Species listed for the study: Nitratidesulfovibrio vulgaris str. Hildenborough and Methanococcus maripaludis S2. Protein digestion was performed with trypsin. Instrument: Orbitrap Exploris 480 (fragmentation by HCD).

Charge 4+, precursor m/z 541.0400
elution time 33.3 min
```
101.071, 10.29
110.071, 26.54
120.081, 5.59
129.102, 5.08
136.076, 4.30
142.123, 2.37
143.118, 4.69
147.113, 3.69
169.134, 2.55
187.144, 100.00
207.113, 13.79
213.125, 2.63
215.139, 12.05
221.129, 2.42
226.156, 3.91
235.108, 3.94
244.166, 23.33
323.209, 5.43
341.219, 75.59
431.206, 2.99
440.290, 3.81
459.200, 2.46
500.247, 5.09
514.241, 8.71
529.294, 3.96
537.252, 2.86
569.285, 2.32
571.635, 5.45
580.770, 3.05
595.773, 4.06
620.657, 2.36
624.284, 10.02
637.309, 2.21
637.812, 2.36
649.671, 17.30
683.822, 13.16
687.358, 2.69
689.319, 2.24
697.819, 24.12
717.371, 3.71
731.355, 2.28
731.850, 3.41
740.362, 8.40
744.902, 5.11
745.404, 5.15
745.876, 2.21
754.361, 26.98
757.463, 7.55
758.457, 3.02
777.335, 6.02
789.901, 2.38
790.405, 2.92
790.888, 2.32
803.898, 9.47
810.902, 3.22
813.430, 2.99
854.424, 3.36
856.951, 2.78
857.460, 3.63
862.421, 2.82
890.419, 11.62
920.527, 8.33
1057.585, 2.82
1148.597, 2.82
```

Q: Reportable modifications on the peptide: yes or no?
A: None to report.

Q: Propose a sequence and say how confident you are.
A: TLSFSHGFNIHYGFIVPPK [very strong]

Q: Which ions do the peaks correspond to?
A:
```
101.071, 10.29 [unassigned]
110.071, 26.54 [H immonium]
120.081, 5.59 [F immonium]
129.102, 5.08 [y1-18]
136.076, 4.30 [Y immonium]
142.123, 2.37 [unassigned]
143.118, 4.69 [unassigned]
147.113, 3.69 [y1]
169.134, 2.55 [unassigned]
187.144, 100.00 [a2]
207.113, 13.79 [SF-28 internal]
213.125, 2.63 [unassigned]
215.139, 12.05 [b2]
221.129, 2.42 [unassigned]
226.156, 3.91 [y2-18]
235.108, 3.94 [SF internal]
244.166, 23.33 [y2]
323.209, 5.43 [y3-18]
341.219, 75.59 [y3]
431.206, 2.99 [unassigned]
440.290, 3.81 [y4]
459.200, 2.46 [SFSH internal]
500.247, 5.09 [unassigned]
514.241, 8.71 [unassigned]
529.294, 3.96 [y9^2]
537.252, 2.86 [unassigned]
569.285, 2.32 [unassigned]
571.635, 5.45 [y15^3]
580.770, 3.05 [unassigned]
595.773, 4.06 [unassigned]
620.657, 2.36 [y16^3]
624.284, 10.02 [unassigned]
637.309, 2.21 [unassigned]
637.812, 2.36 [unassigned]
649.671, 17.30 [y17^3]
683.822, 13.16 [unassigned]
687.358, 2.69 [y18^3]
689.319, 2.24 [unassigned]
697.819, 24.12 [unassigned]
717.371, 3.71 [unassigned]
731.355, 2.28 [b13^2]
731.850, 3.41 [unassigned]
740.362, 8.40 [unassigned]
744.902, 5.11 [y13^2]
745.404, 5.15 [y13^2 isotope]
745.876, 2.21 [unassigned]
754.361, 26.98 [unassigned]
757.463, 7.55 [y7]
758.457, 3.02 [unassigned]
777.335, 6.02 [unassigned]
789.901, 2.38 [unassigned]
790.405, 2.92 [unassigned]
790.888, 2.32 [unassigned]
803.898, 9.47 [unassigned]
810.902, 3.22 [unassigned]
813.430, 2.99 [y14^2]
854.424, 3.36 [unassigned]
856.951, 2.78 [y15^2]
857.460, 3.63 [y15^2 isotope]
862.421, 2.82 [unassigned]
890.419, 11.62 [unassigned]
920.527, 8.33 [y8]
1057.585, 2.82 [y9]
1148.597, 2.82 [unassigned]
```

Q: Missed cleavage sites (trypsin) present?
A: Count: 0.